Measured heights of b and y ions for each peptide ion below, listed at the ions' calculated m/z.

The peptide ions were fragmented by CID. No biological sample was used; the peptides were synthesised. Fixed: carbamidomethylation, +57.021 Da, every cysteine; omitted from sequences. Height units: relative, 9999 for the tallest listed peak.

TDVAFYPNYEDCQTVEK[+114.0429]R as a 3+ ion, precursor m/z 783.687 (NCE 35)
m/z:316.150, ab:700, ion:b3
m/z:387.187, ab:700, ion:b4
m/z:417.257, ab:300, ion:y2
m/z:517.756, ab:200, ion:y7++
m/z:534.256, ab:1100, ion:b5
m/z:546.299, ab:300, ion:y3
m/z:575.269, ab:100, ion:y8++
m/z:639.791, ab:100, ion:y9++
m/z:645.368, ab:100, ion:y4
m/z:697.319, ab:1400, ion:b6
m/z:721.322, ab:200, ion:y10++
m/z:746.416, ab:200, ion:y5
m/z:826.870, ab:9999, ion:y12++
m/z:908.415, ab:5200, ion:b8
m/z:981.936, ab:3501, ion:y14++
m/z:1017.455, ab:3000, ion:y15++
m/z:1034.505, ab:200, ion:y7
m/z:1066.989, ab:1200, ion:y16++

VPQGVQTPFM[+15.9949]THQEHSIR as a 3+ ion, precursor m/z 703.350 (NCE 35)
m/z:325.187, ab:100, ion:b3
m/z:375.235, ab:200, ion:y3
m/z:382.208, ab:400, ion:b4
m/z:453.731, ab:400, ion:y7++
m/z:481.277, ab:500, ion:b5
m/z:504.254, ab:200, ion:y8++
m/z:512.294, ab:500, ion:y4
m/z:577.772, ab:400, ion:y9++
m/z:609.336, ab:500, ion:b6
m/z:641.337, ab:500, ion:y5
m/z:651.306, ab:100, ion:y10++
m/z:670.327, ab:9999, ion:b12++
m/z:734.356, ab:100, ion:b13++
m/z:750.357, ab:1200, ion:y12++
m/z:769.395, ab:500, ion:y6
m/z:798.877, ab:200, ion:b14++
m/z:814.386, ab:1100, ion:y13++
m/z:863.920, ab:600, ion:y14++
m/z:892.431, ab:3100, ion:y15++
m/z:906.454, ab:200, ion:y7
m/z:956.460, ab:1000, ion:y16++
m/z:967.465, ab:200, ion:b17++
m/z:1004.987, ab:300, ion:y17++
m/z:1007.502, ab:200, ion:y8

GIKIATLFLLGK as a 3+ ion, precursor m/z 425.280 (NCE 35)
m/z:147.113, ab:444, ion:y1
m/z:171.113, ab:1111, ion:b2
m/z:204.134, ab:2444, ion:y2
m/z:215.655, ab:666, ion:y4++
m/z:289.189, ab:7333, ion:y5++
m/z:292.692, ab:1111, ion:b6++
m/z:299.208, ab:222, ion:b3
m/z:317.218, ab:4221, ion:y3
m/z:345.731, ab:2221, ion:y6++
m/z:349.234, ab:3110, ion:b7++
m/z:396.255, ab:1111, ion:y7++
m/z:412.292, ab:444, ion:b4
m/z:430.302, ab:2888, ion:y4
m/z:431.773, ab:889, ion:y8++
m/z:479.310, ab:2666, ion:b9++
m/z:483.329, ab:666, ion:b5
m/z:535.852, ab:3554, ion:b10++
m/z:552.363, ab:3332, ion:y10++
m/z:564.363, ab:444, ion:b11++
m/z:577.371, ab:9999, ion:y5
m/z:584.377, ab:3110, ion:b6
m/z:608.905, ab:222, ion:y11++
m/z:690.455, ab:1111, ion:y6
m/z:697.461, ab:3110, ion:b7
m/z:844.529, ab:889, ion:b8

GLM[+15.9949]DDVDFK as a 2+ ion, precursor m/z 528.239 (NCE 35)
m/z:171.113, ab:882, ion:b2
m/z:294.181, ab:2646, ion:y2
m/z:318.148, ab:588, ion:b3
m/z:409.208, ab:1177, ion:y3
m/z:433.175, ab:588, ion:b4
m/z:443.187, ab:9999, ion:y7++
m/z:499.729, ab:1765, ion:y8++
m/z:508.277, ab:882, ion:y4
m/z:548.202, ab:588, ion:b5
m/z:623.304, ab:882, ion:y5
m/z:647.271, ab:588, ion:b6
m/z:738.330, ab:2942, ion:y6
m/z:762.297, ab:1471, ion:b7
m/z:885.366, ab:4118, ion:y7
m/z:909.366, ab:588, ion:b8

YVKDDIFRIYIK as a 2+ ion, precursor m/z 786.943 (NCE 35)
m/z:260.197, ab:1053, ion:y2
m/z:263.139, ab:526, ion:b2
m/z:391.234, ab:132, ion:b3
m/z:423.260, ab:1053, ion:y3
m/z:441.224, ab:263, ion:b7++
m/z:476.803, ab:132, ion:y7++
m/z:506.261, ab:3684, ion:b4
m/z:519.274, ab:526, ion:b8++
m/z:534.316, ab:1448, ion:y8++
m/z:536.344, ab:1053, ion:y4
m/z:575.816, ab:1316, ion:b9++
m/z:591.830, ab:921, ion:y9++
m/z:621.288, ab:3288, ion:b5
m/z:655.877, ab:9999, ion:y10++
m/z:657.348, ab:4736, ion:b10++
m/z:692.445, ab:1842, ion:y5
m/z:705.411, ab:3156, ion:y11++
m/z:713.890, ab:7499, ion:b11++
m/z:734.372, ab:1448, ion:b6
m/z:839.514, ab:3156, ion:y6
m/z:881.440, ab:132, ion:b7
m/z:952.598, ab:4079, ion:y7
m/z:1037.542, ab:1448, ion:b8
m/z:1067.625, ab:3684, ion:y8
m/z:1150.625, ab:1053, ion:b9
m/z:1182.652, ab:3816, ion:y9
m/z:1310.747, ab:2106, ion:y10
m/z:1313.689, ab:2632, ion:b10
m/z:1409.815, ab:132, ion:y11
m/z:1426.773, ab:2236, ion:b11

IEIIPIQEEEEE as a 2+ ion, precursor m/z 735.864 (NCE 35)
m/z:243.134, ab:1200, ion:b2
m/z:356.218, ab:2800, ion:b3
m/z:469.302, ab:3798, ion:b4
m/z:535.188, ab:200, ion:y4
m/z:566.355, ab:200, ion:b5
m/z:664.231, ab:1000, ion:y5
m/z:679.439, ab:1000, ion:b6
m/z:792.289, ab:1000, ion:y6
m/z:807.497, ab:900, ion:b7
m/z:936.540, ab:400, ion:b8
m/z:1002.426, ab:9999, ion:y8
m/z:1065.583, ab:200, ion:b9
m/z:1115.510, ab:400, ion:y9
m/z:1194.625, ab:200, ion:b10
m/z:1323.668, ab:300, ion:b11

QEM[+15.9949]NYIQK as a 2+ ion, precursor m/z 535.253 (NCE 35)
m/z:258.108, ab:2199, ion:b2
m/z:275.171, ab:3100, ion:y2
m/z:276.163, ab:400, ion:y4++
m/z:333.184, ab:100, ion:y5++
m/z:388.255, ab:8700, ion:y3
m/z:405.144, ab:400, ion:b3
m/z:406.702, ab:2600, ion:y6++
m/z:471.223, ab:700, ion:y7++
m/z:519.187, ab:700, ion:b4
m/z:551.319, ab:3100, ion:y4
m/z:665.362, ab:9999, ion:y5
m/z:682.250, ab:300, ion:b5
m/z:795.334, ab:800, ion:b6
m/z:812.397, ab:1700, ion:y6
m/z:923.393, ab:3300, ion:b7
m/z:941.440, ab:200, ion:y7

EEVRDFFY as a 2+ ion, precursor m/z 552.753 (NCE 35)
m/z:182.081, ab:7714, ion:y1
m/z:259.092, ab:571, ion:b2
m/z:329.150, ab:7426, ion:y2
m/z:388.682, ab:286, ion:b6++
m/z:462.217, ab:3999, ion:b7++
m/z:476.218, ab:857, ion:y3
m/z:488.232, ab:857, ion:y7++
m/z:514.262, ab:1714, ion:b4
m/z:591.245, ab:571, ion:y4
m/z:629.289, ab:857, ion:b5
m/z:747.346, ab:2285, ion:y5
m/z:776.357, ab:3999, ion:b6
m/z:846.414, ab:1714, ion:y6
m/z:923.426, ab:9999, ion:b7

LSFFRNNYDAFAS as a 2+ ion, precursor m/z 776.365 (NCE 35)
m/z:324.155, ab:300, ion:y3
m/z:395.193, ab:100, ion:y4
m/z:510.219, ab:200, ion:y5
m/z:579.272, ab:200, ion:b9++
m/z:614.791, ab:2099, ion:b10++
m/z:651.361, ab:500, ion:b5
m/z:673.283, ab:200, ion:y6
m/z:676.307, ab:400, ion:y11++
m/z:688.325, ab:3200, ion:b11++
m/z:719.823, ab:200, ion:y12++
m/z:723.844, ab:9999, ion:b12++
m/z:879.447, ab:400, ion:b7
m/z:901.369, ab:200, ion:y8
m/z:1042.510, ab:1200, ion:b8
m/z:1057.470, ab:200, ion:y9
m/z:1157.537, ab:900, ion:b9
m/z:1204.538, ab:200, ion:y10
m/z:1228.575, ab:2199, ion:b10
m/z:1375.643, ab:900, ion:b11

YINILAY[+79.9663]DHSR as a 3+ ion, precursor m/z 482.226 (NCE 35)
m/z:175.119, ab:100, ion:y1
m/z:200.109, ab:400, ion:y3++
m/z:262.151, ab:100, ion:y2
m/z:277.155, ab:1500, ion:b2
m/z:379.137, ab:300, ion:y5++
m/z:391.198, ab:800, ion:b3
m/z:399.210, ab:100, ion:y3
m/z:414.655, ab:1300, ion:y6++
m/z:471.197, ab:2199, ion:y7++
m/z:504.282, ab:500, ion:b4
m/z:514.237, ab:100, ion:y4
m/z:527.740, ab:1300, ion:y8++
m/z:584.761, ab:9999, ion:y9++
m/z:617.366, ab:200, ion:b5
m/z:635.779, ab:100, ion:b10++
m/z:641.303, ab:900, ion:y10++
m/z:688.403, ab:100, ion:b6
m/z:757.266, ab:300, ion:y5
m/z:828.304, ab:500, ion:y6
m/z:941.388, ab:500, ion:y7

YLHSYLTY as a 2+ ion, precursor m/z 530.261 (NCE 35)
m/z:182.081, ab:4399, ion:y1
m/z:277.155, ab:2199, ion:b2
m/z:283.129, ab:4099, ion:y2
m/z:396.213, ab:300, ion:y3
m/z:414.214, ab:400, ion:b3
m/z:439.724, ab:1800, ion:b7++
m/z:501.246, ab:200, ion:b4
m/z:646.308, ab:300, ion:y5
m/z:664.309, ab:600, ion:b5
m/z:777.393, ab:5898, ion:b6
m/z:783.367, ab:200, ion:y6
m/z:878.441, ab:9999, ion:b7
m/z:896.451, ab:100, ion:y7

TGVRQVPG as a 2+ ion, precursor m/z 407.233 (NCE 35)
m/z:173.092, ab:6000, ion:y2
m/z:272.160, ab:100, ion:y3
m/z:321.190, ab:300, ion:b6++
m/z:328.198, ab:200, ion:y6++
m/z:369.716, ab:1400, ion:b7++
m/z:542.305, ab:200, ion:b5
m/z:556.320, ab:200, ion:y5
m/z:641.373, ab:9999, ion:b6
m/z:655.389, ab:100, ion:y6